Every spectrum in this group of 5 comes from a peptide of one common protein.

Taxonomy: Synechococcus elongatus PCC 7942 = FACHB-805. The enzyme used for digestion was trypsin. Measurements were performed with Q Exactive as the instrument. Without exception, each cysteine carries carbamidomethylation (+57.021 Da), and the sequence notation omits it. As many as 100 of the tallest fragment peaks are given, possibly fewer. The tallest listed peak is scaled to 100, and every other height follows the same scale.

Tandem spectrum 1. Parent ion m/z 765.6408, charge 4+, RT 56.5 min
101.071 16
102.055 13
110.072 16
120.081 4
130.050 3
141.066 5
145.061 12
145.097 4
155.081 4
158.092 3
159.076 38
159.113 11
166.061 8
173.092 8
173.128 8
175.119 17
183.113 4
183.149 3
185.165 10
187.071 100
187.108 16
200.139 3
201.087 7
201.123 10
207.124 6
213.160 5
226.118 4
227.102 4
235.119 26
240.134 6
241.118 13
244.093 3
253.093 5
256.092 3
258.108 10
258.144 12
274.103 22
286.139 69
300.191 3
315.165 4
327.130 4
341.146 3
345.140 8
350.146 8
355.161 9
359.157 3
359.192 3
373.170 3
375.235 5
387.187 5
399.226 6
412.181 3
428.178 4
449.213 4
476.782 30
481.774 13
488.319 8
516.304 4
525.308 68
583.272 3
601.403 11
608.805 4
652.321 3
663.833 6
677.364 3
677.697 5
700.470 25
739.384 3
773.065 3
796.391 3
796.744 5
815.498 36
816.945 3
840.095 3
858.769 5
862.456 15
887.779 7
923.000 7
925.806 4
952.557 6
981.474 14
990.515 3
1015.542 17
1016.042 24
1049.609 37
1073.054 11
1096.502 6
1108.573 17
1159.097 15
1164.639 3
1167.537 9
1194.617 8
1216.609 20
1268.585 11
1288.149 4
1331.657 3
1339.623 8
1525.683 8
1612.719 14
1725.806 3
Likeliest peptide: DAVLSGEATADGQGRPLEQDPHDVLLSLR
Probability: 0.99
Peak identities: y1+ 175.119 | y3+ 375.235 | y4+ 488.319 | y5+ 601.403 | y6+ 700.470 | y7+ 815.498 | y8+ 952.557 | y8++ 476.782 | y9+ 1049.609 | y9++ 525.308 | y10+ 1164.639 | y16++ 923.000 | y18++ 1015.542 | y18+++ 677.364 | y19++ 1073.054 | y20++ 1108.573 | y20+++ 739.384 | y21++ 1159.097 | y21+++ 773.065 | y22++ 1194.617 | y22+++ 796.744 | y24+++ 858.769 | y25+++ 887.779 | b2+ 187.071 | b3+ 286.139 | b4+ 399.226 | y1-NH3+ 158.092 | y9-H2O++ 516.304 | a2+ 159.076 | a3+ 258.144 | int. SG 145.061 | int. AT-CO 145.097 | int. AT-H2O 155.081 | int. AT 173.092 | int. LS-CO 173.128 | int. LS-H2O 183.113 | int. VL-CO 185.165 | int. EA 201.087 | int. LS 201.123 | int. PH-CO 207.124 | int. VL 213.160 | int. PH 235.119 | int. QD 244.093 | int. HD 253.093 | int. SGE-H2O 256.092 | int. EQ 258.108 | int. SGE 274.103 | int. VLS 300.191 | int. QDP 341.146 | int. SGEA 345.140 | int. DPH 350.146 | int. GEAT 359.157 | int. EATA 373.170 | int. LSGE 387.187 | int. PHDV 449.213 | int. PLEQD 583.272 | Q immonium 101.071 | E immonium 102.055 | H immonium 110.072 | y18+++ isotope 677.697 | y18++ isotope 1016.042

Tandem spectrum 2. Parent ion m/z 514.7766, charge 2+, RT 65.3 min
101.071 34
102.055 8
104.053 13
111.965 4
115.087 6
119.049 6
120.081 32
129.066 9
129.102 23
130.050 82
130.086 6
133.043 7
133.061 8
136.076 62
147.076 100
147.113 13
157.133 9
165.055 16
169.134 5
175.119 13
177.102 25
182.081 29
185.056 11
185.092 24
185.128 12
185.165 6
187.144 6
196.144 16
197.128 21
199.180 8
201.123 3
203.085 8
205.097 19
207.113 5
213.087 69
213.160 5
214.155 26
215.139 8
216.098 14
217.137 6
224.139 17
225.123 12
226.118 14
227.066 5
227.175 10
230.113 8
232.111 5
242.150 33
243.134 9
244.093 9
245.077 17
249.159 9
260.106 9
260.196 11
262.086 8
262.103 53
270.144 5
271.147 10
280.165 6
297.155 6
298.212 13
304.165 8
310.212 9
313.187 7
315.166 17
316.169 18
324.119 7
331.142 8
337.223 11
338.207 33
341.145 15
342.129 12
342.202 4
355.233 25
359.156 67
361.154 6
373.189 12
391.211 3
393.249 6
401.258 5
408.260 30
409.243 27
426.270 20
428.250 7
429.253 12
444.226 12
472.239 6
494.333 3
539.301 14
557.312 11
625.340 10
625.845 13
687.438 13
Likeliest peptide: QLLAMLPDQ
Probability: 0.99
Peak identities: y1+ 147.076 | y2+ 262.103 | y3+ 359.156 | y4+ 472.239 | b2+ 242.150 | b3+ 355.233 | b4+ 426.270 | b5+ 557.312 | y1-H2O+ 129.066 | y1-NH3+ 130.050 | y2-H2O+ 244.093 | y2-NH3+ 245.077 | y3-H2O+ 341.145 | y3-NH3+ 342.129 | b2-H2O+ 224.139 | b2-NH3+ 225.123 | b3-H2O+ 337.223 | b3-NH3+ 338.207 | b4-H2O+ 408.260 | b4-NH3+ 409.243 | b5-H2O+ 539.301 | a1+ 101.071 | a2+ 214.155 | int. LA-CO 157.133 | int. PD-CO 185.092 | int. LA 185.128 | int. LL-CO 199.180 | int. AM 203.085 | int. PD 213.087 | int. LL 227.175 | int. LLA 298.212 | int. LAM 316.169 | int. LLAM 429.253 | M immonium 104.053

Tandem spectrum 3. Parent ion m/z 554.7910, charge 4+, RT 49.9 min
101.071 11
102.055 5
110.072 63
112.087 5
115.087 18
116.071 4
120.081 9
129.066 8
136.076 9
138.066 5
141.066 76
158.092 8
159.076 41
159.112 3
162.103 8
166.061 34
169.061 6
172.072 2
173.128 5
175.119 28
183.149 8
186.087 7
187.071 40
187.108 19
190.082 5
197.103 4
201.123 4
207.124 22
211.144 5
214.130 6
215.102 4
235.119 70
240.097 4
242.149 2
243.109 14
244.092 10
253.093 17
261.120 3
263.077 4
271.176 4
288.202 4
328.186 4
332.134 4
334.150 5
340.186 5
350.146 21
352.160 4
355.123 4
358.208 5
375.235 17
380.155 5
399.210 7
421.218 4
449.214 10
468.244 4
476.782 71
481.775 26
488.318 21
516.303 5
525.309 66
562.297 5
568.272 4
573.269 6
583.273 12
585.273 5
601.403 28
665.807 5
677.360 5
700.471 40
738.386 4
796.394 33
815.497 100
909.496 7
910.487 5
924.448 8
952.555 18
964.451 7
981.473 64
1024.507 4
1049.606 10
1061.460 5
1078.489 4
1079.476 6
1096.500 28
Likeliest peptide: ADGQGRPLEQDPHDVLLSLR
Probability: 0.99
Peak identities: y1+ 175.119 | y2+ 288.202 | y3+ 375.235 | y4+ 488.318 | y5+ 601.403 | y6+ 700.471 | y7+ 815.497 | y8+ 952.555 | y8++ 476.782 | y9+ 1049.606 | y9++ 525.309 | y18+++ 677.360 | b2+ 187.071 | b3+ 244.092 | b6+ 585.273 | b9+ 924.448 | y1-NH3+ 158.092 | y2-NH3+ 271.176 | y3-NH3+ 358.208 | y9-H2O++ 516.303 | b2-H2O+ 169.061 | b4-NH3+ 355.123 | a2+ 159.076 | int. LS-CO 173.128 | int. PL-CO 183.149 | int. GQ 186.087 | int. DV-CO 187.108 | int. LS 201.123 | int. PH-CO 207.124 | int. PL 211.144 | int. GR 214.130 | int. DV 215.102 | int. PH 235.119 | int. GQG 243.109 | int. HD 253.093 | int. DVL 328.186 | int. PLE 340.186 | int. DPH 350.146 | int. HDV 352.160 | int. GQGR 399.210 | int. PHDV 449.214 | int. PLEQ 468.244 | int. PHDVL 562.297 | int. PLEQD 583.273 | Q immonium 101.071 | E immonium 102.055 | H immonium 110.072 | R-NH3 immonium 112.087

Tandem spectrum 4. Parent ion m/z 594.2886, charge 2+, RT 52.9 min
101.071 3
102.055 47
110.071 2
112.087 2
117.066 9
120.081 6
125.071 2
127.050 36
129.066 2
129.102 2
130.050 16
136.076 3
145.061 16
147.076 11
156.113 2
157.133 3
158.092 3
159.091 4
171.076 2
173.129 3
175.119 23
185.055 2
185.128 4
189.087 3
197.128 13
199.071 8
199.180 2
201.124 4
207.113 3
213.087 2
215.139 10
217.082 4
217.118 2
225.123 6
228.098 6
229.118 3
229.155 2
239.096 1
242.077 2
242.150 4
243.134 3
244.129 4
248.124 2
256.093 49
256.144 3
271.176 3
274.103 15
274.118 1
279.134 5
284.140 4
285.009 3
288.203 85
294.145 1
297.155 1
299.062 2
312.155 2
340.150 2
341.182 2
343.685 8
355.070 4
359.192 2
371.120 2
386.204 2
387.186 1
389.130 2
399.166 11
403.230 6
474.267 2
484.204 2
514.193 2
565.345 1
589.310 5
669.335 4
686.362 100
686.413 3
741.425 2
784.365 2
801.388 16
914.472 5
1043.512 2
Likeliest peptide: GSEIDPWDIR
Probability: 0.99
Peak identities: y1+ 175.119 | y2+ 288.203 | y3+ 403.230 | y4+ 589.310 | y5+ 686.362 | y5++ 343.685 | y6+ 801.388 | y7+ 914.472 | y8+ 1043.512 | b2+ 145.061 | b3+ 274.103 | b4+ 387.186 | y1-NH3+ 158.092 | y2-NH3+ 271.176 | y3-NH3+ 386.204 | y5-NH3+ 669.335 | y6-NH3+ 784.365 | b2-H2O+ 127.050 | b3-H2O+ 256.093 | b5-H2O+ 484.204 | a2+ 117.066 | a4+ 359.192 | int. SE-CO 189.087 | int. SE-H2O 199.071 | int. ID-CO 201.124 | int. DP 213.087 | int. EI-CO 215.139 | int. SE 217.082 | int. EI-H2O 225.123 | int. ID 229.118 | int. EI 243.134 | int. PW-CO 256.144 | int. PW 284.140 | int. DPW 399.166 | int. DPWD 514.193 | E immonium 102.055 | R-NH3 immonium 112.087 | W immonium 159.091

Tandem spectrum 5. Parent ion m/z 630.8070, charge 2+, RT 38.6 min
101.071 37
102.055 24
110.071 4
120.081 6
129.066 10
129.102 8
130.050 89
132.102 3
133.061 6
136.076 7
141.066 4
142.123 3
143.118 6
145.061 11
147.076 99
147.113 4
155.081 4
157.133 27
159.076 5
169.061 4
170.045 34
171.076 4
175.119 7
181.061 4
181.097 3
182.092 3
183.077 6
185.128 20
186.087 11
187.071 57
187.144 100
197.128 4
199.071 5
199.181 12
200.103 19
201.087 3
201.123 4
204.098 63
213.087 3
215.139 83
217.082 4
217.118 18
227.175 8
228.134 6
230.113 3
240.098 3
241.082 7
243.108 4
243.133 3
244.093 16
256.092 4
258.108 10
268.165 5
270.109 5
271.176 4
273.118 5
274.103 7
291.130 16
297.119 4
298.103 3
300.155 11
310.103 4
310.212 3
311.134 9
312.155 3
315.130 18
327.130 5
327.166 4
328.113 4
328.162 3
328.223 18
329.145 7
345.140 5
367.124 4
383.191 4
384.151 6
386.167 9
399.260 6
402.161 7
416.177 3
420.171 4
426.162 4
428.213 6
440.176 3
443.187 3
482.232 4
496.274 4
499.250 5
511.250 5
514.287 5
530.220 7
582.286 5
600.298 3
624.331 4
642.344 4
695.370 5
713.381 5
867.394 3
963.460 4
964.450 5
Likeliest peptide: TLLADQAQESGQ
Probability: 0.99
Peak identities: y1+ 147.076 | y2+ 204.098 | y3+ 291.130 | y4+ 420.171 | b2+ 215.139 | b3+ 328.223 | b4+ 399.260 | b5+ 514.287 | b6+ 642.344 | b7+ 713.381 | y1-H2O+ 129.066 | y1-NH3+ 130.050 | y2-H2O+ 186.087 | y2-NH3+ 187.071 | y3-H2O+ 273.118 | y3-NH3+ 274.103 | y4-H2O+ 402.161 | y5-H2O+ 530.220 | b2-H2O+ 197.128 | b3-H2O+ 310.212 | b5-H2O+ 496.274 | b6-H2O+ 624.331 | b7-H2O+ 695.370 | a2+ 187.144 | int. SG 145.061 | int. LA-CO 157.133 | int. LA 185.128 | int. ES-H2O 199.071 | int. LL-CO 199.181 | int. QA 200.103 | int. ES 217.082 | int. LL 227.175 | int. QE-CO 230.113 | int. QE-H2O 240.098 | int. DQ 244.093 | int. QE 258.108 | int. LAD 300.155 | int. AQE-H2O 311.134 | int. ADQ 315.130 | int. QES-H2O 327.130 | int. QAQ 328.162 | int. AQE 329.145 | int. QES 345.140 | int. ADQA 386.167 | int. AQES 416.177 | int. LADQ 428.213 | int. DQAQ 443.187 | Q immonium 101.071 | E immonium 102.055

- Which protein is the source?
  Uncharacterized protein (Synpcc7942_0013, Q31SC4).

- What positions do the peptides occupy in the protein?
  GSEIDPWDIR (66-75), DAVLSGEATADGQGRPLEQDPHDVLLSLR (94-122), ADGQGRPLEQDPHDVLLSLR (103-122), TLLADQAQESGQ (154-165), QLLAMLPDQ (227-235).

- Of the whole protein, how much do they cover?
  Of 235 residues, they cover 60 (26%).